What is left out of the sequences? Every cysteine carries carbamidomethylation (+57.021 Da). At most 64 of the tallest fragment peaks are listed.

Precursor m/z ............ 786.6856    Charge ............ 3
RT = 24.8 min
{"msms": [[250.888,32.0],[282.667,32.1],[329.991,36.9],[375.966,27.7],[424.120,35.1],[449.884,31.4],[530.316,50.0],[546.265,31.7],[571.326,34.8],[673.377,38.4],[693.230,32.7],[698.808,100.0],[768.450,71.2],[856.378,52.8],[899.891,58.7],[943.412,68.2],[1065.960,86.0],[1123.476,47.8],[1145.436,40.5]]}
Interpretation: INSGTSSTVDTDDEYQDGAARR 90%
Modified residues: none
Error: -0.7 ppm
Matched intensity: 46%
Neutral mass: 2357.035 Da
Explained peaks:
- y5, 530.316
- y12++, 698.808
- y15++, 856.378
- y16++, 899.891
- y17++, 943.412
- y20++, 1065.960

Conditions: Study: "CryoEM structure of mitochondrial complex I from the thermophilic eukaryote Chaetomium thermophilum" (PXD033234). The sample comes from Thermochaetoides thermophila. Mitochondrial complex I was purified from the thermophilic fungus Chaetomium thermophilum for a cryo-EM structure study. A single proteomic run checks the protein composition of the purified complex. Recorded for this sample: material: purified mitochondrial complex I. The digesting enzyme was trypsin. Spectra were acquired by HCD fragmentation; the instrument was Orbitrap Fusion Lumos.